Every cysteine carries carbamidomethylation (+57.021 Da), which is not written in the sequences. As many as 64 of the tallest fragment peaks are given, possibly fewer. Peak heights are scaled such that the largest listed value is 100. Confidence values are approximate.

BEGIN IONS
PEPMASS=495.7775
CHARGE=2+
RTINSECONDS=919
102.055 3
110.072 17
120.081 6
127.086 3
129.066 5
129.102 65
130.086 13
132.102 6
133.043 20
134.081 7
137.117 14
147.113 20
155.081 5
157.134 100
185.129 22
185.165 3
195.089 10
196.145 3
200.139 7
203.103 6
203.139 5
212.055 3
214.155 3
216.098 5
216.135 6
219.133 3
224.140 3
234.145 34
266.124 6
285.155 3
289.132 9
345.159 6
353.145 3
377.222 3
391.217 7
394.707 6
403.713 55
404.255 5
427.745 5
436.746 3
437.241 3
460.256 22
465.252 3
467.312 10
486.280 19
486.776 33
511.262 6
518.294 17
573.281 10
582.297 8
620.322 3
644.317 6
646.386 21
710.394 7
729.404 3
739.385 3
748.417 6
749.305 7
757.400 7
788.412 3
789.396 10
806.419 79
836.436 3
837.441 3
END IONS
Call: AICKNGISK (high, 99%)
PTMs: only the fixed ones; Molecular formula: C41H75N13O13S; Cleavages seen: 8 of 8; Source protein: Carboxypeptidase Q (CPQ, Q9Y646); Protein positions: 22-30; Order not shown by the fragments: none
Interpreted peaks: 157.134 -> a2, 806.419 -> y7, 129.102 -> y1-18, 403.713 -> y7^2, 234.145 -> y2, 460.256 -> y8^2, 185.129 -> b2, 646.386 -> y6, 147.113 -> y1, 133.043 -> imm. C(cam), 518.294 -> y5, 130.086 -> y1-17, 789.396 -> y7-17, 289.132 -> internal-CK, 757.400 -> b7, 345.159 -> b3, 644.317 -> b6, 216.135 -> y2-18, 394.707 -> y7-18^2, 404.255 -> y4, 285.155 -> internal-NGI, 788.412 -> y7-18, 729.404 -> a7, 739.385 -> b7-18

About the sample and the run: The sample analysed here came from Homo sapiens. Conditions of this sample: material: cells; extract: HLA class I bound peptides (immunoprecipitation); method: Q Exactive. Spectra were acquired by HCD fragmentation.